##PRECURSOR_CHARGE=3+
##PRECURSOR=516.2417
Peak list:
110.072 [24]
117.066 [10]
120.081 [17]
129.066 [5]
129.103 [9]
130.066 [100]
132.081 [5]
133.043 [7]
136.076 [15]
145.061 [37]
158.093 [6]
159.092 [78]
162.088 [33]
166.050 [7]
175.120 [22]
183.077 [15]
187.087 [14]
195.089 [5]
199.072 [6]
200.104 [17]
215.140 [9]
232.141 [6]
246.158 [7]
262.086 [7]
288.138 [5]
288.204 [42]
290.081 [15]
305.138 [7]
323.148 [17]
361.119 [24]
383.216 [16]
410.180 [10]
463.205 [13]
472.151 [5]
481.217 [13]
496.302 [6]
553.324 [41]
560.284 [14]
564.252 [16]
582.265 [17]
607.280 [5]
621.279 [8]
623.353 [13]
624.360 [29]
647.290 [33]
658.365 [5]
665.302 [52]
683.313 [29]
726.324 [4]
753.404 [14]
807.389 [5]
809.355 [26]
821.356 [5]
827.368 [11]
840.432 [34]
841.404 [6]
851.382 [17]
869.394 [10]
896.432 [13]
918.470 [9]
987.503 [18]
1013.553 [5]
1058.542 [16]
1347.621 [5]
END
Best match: AQC(+57.02)EAFSEAGLAHR
ID confidence: 99%
Chemical formula: C64H99N21O22S; Monoisotopic mass: 1545.6994 Da; Error: +2.5 ppm; Share of listed intensity explained: 34%; Backbone bonds with an ion: 10 of 13; Order not shown by the fragments: A1-Q2, C3-E4, A12-H13
Peak labels:
| m/z | ion |
|---|---|
| 175.120 | y1+ |
| 383.216 | y3+ |
| 496.302 | y4+ |
| 553.324 | y5+ |
| 624.360 | y6+ |
| 753.404 | y7+ |
| 840.432 | y8+ |
| 987.503 | y9+ |
| 1058.542 | y10+ |
| 1347.621 | y12+ |
| 200.104 | b2+ |
| 158.093 | y1-NH3+ |
| 665.302 | y12-H2O++ |
| 183.077 | b2-NH3+ |
| 472.151 | b4-NH3+ |
| 361.119 | internal-C(+57.02)EA |
| 110.072 | imm(H) |
| 120.081 | imm(F) |
| 133.043 | imm(C(cam)) |

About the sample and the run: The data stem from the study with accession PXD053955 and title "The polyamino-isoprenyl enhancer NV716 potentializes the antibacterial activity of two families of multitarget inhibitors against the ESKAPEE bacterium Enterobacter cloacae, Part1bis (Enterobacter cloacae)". The sample derives from Enterobacter cloacae. Sample conditions: strain: ATCC 23355; material: cell lysate; extract: streptavidin enrichment of click-labelled proteins. Enzymatic digestion was performed using trypsin. Instrument for these spectra: Q Exactive Plus. Fragment peaks have been charge-reduced to 1+ wherever their charge could be determined.